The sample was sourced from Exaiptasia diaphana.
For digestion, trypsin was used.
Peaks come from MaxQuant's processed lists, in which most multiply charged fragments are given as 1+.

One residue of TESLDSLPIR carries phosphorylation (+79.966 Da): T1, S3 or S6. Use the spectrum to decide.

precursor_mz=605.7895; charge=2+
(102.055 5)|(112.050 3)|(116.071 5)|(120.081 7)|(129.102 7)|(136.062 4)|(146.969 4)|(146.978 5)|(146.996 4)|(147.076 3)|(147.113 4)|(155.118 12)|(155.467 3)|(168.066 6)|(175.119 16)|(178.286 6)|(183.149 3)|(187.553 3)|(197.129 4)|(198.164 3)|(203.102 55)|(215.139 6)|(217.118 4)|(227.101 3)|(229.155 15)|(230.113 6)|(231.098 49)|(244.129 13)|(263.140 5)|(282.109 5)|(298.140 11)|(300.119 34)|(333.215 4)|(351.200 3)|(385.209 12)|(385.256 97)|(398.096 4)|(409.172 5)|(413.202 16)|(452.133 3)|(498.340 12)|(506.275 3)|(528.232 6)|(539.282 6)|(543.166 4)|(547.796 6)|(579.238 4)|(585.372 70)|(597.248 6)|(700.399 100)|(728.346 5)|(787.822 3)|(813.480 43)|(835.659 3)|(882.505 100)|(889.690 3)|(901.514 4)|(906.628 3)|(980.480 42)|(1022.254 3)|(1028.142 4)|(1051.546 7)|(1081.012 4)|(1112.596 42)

The modification is assigned to S3: TES[Phospho]LDSLPIR. b2+ at 231.098 and y8+ at 980.480 will fit S3 but will not fit T1. It is S3, and not S6, that fits y5+ at 585.372, y6+ at 700.399 and y7+ at 813.480.

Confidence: 0.99
Fragment ions:
ion	m/z
y1+	175.119
y3+	385.256
y4+	498.340
y5+	585.372
y6+	700.399
y7+	813.480
y8+	980.480
b2+	231.098
b3+	398.096
y8-H3PO4+	882.505
y9-H3PO4++	506.275
b3-H3PO4+	300.119
b4-H3PO4+	413.202
b5-H3PO4+	528.232
b7-H3PO4+	728.346
a2+	203.102
immonium E	102.055